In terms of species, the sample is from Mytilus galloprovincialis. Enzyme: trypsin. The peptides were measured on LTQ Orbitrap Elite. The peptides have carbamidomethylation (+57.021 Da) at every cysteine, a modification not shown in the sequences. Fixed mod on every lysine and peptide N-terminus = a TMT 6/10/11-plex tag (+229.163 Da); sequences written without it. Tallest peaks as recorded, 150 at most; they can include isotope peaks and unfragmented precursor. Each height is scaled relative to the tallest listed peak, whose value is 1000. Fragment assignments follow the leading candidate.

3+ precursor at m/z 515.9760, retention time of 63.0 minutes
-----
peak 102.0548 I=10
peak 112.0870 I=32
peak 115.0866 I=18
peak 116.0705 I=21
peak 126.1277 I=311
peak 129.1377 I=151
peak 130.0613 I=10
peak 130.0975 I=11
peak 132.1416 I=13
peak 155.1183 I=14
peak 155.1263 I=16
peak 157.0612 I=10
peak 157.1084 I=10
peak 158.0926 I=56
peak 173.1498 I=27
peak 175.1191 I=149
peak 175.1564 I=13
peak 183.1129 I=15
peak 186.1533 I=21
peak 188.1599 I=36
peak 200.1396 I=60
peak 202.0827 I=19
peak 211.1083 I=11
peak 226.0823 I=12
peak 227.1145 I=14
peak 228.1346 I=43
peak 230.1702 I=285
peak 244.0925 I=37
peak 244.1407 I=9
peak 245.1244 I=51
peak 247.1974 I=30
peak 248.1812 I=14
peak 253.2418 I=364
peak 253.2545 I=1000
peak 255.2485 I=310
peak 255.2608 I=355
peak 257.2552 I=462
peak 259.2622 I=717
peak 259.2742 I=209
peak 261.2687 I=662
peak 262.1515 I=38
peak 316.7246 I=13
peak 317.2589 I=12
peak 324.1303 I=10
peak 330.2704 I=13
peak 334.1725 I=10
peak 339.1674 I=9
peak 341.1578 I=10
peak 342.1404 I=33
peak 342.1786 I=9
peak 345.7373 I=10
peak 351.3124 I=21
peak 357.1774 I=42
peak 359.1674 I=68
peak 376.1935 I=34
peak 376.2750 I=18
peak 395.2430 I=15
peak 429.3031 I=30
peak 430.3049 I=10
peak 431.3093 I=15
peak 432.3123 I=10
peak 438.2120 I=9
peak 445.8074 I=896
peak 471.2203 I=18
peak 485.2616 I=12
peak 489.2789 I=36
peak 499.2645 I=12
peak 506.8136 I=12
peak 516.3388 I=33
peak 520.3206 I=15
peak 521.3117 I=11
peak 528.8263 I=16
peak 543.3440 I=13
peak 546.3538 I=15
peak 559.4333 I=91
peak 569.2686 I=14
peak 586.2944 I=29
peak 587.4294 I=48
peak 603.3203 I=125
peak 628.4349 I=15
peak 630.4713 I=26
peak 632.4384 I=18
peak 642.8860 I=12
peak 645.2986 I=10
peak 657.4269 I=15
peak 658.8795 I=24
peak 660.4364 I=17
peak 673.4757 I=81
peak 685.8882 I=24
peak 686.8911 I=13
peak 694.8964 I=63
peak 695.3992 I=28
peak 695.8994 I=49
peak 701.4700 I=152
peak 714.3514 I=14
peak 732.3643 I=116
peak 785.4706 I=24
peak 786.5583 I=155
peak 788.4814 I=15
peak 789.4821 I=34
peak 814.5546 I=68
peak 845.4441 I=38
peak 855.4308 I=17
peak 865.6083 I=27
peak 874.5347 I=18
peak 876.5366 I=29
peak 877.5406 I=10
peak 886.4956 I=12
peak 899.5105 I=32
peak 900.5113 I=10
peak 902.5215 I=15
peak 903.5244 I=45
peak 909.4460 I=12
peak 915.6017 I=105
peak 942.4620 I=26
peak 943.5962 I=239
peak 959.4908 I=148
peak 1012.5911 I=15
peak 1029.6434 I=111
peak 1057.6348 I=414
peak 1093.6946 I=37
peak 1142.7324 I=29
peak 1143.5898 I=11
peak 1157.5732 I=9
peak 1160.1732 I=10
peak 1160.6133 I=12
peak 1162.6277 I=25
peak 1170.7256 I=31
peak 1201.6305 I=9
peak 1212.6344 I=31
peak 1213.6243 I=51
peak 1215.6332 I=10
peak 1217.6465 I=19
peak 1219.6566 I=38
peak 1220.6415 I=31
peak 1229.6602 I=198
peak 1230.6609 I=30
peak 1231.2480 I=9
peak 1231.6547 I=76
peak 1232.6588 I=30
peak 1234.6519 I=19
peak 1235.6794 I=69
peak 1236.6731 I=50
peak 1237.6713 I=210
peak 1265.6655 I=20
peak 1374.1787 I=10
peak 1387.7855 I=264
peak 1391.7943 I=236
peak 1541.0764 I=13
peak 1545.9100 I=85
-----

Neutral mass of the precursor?
The m/z less the proton mass (1.00728), all multiplied by 3, is 1544.906 Da.

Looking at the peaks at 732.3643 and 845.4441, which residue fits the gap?
That is a gap of 113.0798, so it matches leucine or isoleucine (L/I) (residue mass 113.0841).

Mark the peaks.
y1 = 175.1191, y2 = 262.1515, y3 = 376.1935, y4 = 489.2789, y5 = 603.3203, y6 = 732.3643, y7 = 845.4441, y8 = 959.4908, b1 = 587.4294, b2 = 701.4700, b3 = 814.5546, b4 = 943.5962, b5 = 1057.6348, b6 = 1170.7256, b7++ = 642.8860, y1-H2O = 157.1084, y1-NH3 = 158.0926, y2-H2O = 244.1407, y2-NH3 = 245.1244, y3-NH3 = 359.1674, y5-NH3 = 586.2944, y6-H2O = 714.3514, y8-NH3 = 942.4620, b5-H2O++ = 520.3206, a1 = 559.4333, a2 = 673.4757, a3 = 786.5583, a4 = 915.6017, a5 = 1029.6434, a6 = 1142.7324, precursor = 1545.9100, int. NIE-H2O = 339.1674, int. NIN = 342.1786, int. NIE = 357.1774, int. NIEN = 471.2203, imm E = 102.0548, imm R-NH3 = 112.0870, tag ion = 230.1702, reporter = 126.1277, reporter = 129.1377

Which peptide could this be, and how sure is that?
* KNIENINSR, probability 99%

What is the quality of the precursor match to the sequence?
With a calculated m/z of 515.9753, the error comes to +1.4 ppm.

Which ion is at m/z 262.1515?
The ion at m/z 262.1515 is y2, corresponding to the last 2 residues (SR), charge 1+.